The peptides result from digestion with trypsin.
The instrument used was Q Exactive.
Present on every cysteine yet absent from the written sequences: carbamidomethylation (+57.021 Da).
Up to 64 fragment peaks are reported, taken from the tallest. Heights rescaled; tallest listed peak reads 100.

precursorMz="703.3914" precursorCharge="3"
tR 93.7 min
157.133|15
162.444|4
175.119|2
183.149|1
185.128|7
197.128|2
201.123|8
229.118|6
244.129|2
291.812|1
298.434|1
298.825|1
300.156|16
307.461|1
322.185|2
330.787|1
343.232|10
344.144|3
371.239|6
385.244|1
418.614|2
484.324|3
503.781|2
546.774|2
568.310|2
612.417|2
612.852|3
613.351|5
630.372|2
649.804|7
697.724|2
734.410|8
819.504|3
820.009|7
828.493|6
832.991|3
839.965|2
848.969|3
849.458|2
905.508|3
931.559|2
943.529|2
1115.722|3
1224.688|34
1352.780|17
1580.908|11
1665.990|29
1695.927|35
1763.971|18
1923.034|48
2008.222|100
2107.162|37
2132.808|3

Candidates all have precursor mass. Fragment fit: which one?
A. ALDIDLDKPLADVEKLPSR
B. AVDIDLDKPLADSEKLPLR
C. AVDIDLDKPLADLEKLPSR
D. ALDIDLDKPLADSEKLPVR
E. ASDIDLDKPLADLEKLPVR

Result: D, ALDIDLDKPLADSEKLPVR.

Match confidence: secure
Peak assignments:
157.133 → a2
175.119 → y1
185.128 → b2
300.156 → b3
344.144 → int. DID
371.239 → y3
484.324 → y4
612.417 → y5
612.852 → y11++
697.724 → precursor-NH3+++
734.410 → y13++
828.493 → y7
943.529 → y8
1224.688 → y11
1352.780 → y12
1580.908 → y14
1695.927 → y15